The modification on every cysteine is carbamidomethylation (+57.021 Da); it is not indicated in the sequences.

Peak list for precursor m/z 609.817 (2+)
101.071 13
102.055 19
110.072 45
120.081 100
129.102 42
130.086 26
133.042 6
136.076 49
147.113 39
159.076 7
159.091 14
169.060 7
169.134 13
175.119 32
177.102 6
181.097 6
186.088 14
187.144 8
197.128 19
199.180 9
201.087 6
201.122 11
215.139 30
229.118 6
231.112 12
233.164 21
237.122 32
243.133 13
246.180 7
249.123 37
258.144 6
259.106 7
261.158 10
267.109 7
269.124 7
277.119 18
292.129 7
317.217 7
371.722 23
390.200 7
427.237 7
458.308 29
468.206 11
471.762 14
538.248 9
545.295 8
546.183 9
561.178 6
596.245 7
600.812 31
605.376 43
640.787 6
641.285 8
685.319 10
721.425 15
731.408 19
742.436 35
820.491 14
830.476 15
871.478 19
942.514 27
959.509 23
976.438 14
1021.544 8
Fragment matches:
175.119: y1
458.308: y4
605.376: y5
742.436: y6
371.722: y6^2+
871.478: y7
942.514: y8
471.762: y8^2+
545.295: y9^2+
277.119: b2
427.237: y7-H2O^2+
259.106: b2-H2O
596.245: b5-H2O
102.055: a1
249.123: a2
600.812: p-H2O^2+
201.087: internal AE
267.109: internal EH
110.072: imm H
120.081: imm F
Possible peptides:
- EFAEHFGLLR | almost certain
Mods: none
Monoisotopic mass: 1217.6193 Da
Intensity explained: 45%
Taxon: Mus musculus
Likely interfering peptide: LFEVTTLSGPR (2+, m/z 610.34): b2 261.158, b3 390.200, y7 731.408, y8 830.476, y9 959.509

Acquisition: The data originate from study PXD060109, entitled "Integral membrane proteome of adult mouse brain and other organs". Sample origin: Mus musculus. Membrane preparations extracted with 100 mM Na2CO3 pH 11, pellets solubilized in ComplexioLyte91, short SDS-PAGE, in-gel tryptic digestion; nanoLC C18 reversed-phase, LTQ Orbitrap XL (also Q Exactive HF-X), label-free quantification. The sample: genotype: wild type; material: kidney; extract: integral membrane fraction (carbonate-extracted); time: adult. Proteins were proteolysed with trypsin.